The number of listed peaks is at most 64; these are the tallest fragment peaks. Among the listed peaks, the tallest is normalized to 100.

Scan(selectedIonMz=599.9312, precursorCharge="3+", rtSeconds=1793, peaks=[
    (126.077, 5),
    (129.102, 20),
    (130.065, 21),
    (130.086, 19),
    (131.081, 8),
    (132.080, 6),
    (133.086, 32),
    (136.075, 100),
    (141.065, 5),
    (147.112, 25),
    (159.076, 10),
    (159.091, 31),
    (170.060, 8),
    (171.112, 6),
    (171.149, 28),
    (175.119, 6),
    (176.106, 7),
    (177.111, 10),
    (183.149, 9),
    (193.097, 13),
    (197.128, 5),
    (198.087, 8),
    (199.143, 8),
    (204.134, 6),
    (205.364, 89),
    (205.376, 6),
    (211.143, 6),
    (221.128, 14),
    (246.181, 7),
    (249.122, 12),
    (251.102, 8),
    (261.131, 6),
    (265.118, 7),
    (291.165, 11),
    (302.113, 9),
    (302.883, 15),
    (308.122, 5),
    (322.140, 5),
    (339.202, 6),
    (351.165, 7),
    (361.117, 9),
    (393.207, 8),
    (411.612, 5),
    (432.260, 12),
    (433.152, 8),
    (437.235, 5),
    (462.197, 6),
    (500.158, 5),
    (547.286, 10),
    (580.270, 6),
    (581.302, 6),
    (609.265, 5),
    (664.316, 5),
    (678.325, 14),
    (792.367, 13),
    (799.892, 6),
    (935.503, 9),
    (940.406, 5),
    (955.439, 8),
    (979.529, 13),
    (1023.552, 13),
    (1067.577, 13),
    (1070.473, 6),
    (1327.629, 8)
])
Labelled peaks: imm(Y) = 136.08, imm(W) = 159.09, y1 = 147.11, y1-18 = 129.10, y1-17 = 130.09, y5 = 678.33, y6 = 792.37, y3 = 432.26, y4 = 547.29, b2 = 159.08, int(NMD) = 361.12, y7 = 955.44, int(MDW) = 433.15, b3-18 = 198.09, a2 = 131.08, y2 = 246.18, b5-18 = 462.20, y8 = 1070.47, int(SGY) = 308.12, b2-18 = 141.07, int(GYT) = 322.14, b6-18 = 609.27
First choice: ASGYTFTDYNMDWVK - 99%
Modifications: none
Precursor error: +0.1 ppm
Intensity explained: 41%
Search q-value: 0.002
Protein match: Immunoglobulin heavy variable V1-18 (Ighv1-18, A0A0A6YXN4)
Position in protein: 43-57
Protein's organism: Mus musculus
Neutral mass: 1796.772 Da

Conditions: The analysed material came from Mus musculus. Recorded for this sample: genotype: wild type; treatment: IgG control pull-down. Proteins were digested with trypsin. MS instrument: Q Exactive | fragmentation: HCD.